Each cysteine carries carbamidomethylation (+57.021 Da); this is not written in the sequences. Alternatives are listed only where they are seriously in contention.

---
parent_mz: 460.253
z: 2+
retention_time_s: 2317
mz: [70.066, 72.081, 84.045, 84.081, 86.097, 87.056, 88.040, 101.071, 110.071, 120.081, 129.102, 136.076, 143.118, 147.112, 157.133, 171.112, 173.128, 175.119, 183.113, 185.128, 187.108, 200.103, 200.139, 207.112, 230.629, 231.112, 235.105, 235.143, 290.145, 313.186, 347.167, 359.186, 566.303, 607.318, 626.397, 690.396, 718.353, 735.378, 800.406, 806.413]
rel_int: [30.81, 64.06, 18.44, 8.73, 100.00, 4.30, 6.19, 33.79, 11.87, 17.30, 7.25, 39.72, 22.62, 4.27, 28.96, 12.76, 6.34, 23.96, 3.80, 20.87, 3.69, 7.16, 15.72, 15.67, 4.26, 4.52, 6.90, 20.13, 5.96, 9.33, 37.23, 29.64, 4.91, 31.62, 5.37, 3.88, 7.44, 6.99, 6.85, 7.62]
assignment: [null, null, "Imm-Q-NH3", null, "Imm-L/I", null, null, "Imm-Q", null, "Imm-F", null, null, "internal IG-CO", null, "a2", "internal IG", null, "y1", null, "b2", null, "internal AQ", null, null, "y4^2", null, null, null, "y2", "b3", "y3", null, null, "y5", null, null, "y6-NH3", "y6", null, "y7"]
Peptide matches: {"LAQFIGN(deam)R": "secure"}
Formula: C41H66N12O12
Intensity explained: 57%
Bond coverage: 7 of 7
Observed mass: 918.491 Da

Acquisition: The sample was obtained from Homo sapiens. Digestion enzyme: trypsin. Peptides were fragmented with HCD.